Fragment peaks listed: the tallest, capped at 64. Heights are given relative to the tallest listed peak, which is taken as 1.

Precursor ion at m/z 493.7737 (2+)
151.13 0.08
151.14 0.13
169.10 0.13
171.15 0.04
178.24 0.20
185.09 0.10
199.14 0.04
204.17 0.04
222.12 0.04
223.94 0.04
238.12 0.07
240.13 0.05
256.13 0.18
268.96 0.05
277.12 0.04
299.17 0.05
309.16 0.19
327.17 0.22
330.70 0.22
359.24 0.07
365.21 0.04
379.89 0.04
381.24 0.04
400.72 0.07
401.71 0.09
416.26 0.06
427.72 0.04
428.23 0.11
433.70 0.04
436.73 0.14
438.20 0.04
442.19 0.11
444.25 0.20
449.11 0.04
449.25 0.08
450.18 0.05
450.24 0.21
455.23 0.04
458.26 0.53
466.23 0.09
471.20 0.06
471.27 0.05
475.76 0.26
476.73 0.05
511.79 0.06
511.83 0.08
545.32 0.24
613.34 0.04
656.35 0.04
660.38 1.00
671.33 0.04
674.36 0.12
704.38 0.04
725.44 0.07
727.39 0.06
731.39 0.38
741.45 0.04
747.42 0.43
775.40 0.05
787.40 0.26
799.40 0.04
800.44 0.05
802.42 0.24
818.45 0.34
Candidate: APASPFRQL (prob. 0.99)
Molecular formula: C45H71N13O12
Theoretical neutral mass: 985.5345 Da
Backbone bonds with an ion: 7 of 8
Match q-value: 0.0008
Precursor neutral mass: 985.533 Da
Residues the ladder does not order: P5-F6
Ions assigned: 416.26 -> y3 +RQL | 660.38 -> y5 +PF | 330.70 -> y5^2+ | 747.42 -> y6 +S | 818.45 -> y7 +A | 458.26 -> y8^2+ +P | 169.10 -> b2 +AP | 240.13 -> b3 +A | 327.17 -> b4 +S | 727.39 -> b7 +PFR | 428.23 -> b8^2+ +Q | 545.32 -> y4-H2O | 365.21 -> y6-H2O^2+ | 800.44 -> y7-H2O | 400.72 -> y7-H2O^2+ | 449.25 -> y8-H2O^2+ | 222.12 -> b3-H2O | 309.16 -> b4-H2O | 299.17 -> a4 | 185.09 -> int. SP | 238.12 -> int. PAS-H2O | 256.13 -> int. PAS | 656.35 -> int. PASPFR

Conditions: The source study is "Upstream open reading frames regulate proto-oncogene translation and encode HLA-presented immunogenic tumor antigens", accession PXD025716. Derived from Homo sapiens. Conditions of this sample: material: CD34-enriched hematopoietic progenitor cells from mobilized blood; clinical group: benign (no hematological malignancy); extract: HLA class I peptides (W6/32 immunoaffinity); method: nano-LC-MS/MS, Orbitrap Fusion Lumos, CID, positive. A protease was not used on the sample before the peptides were measured. Fragment ions were generated by CID.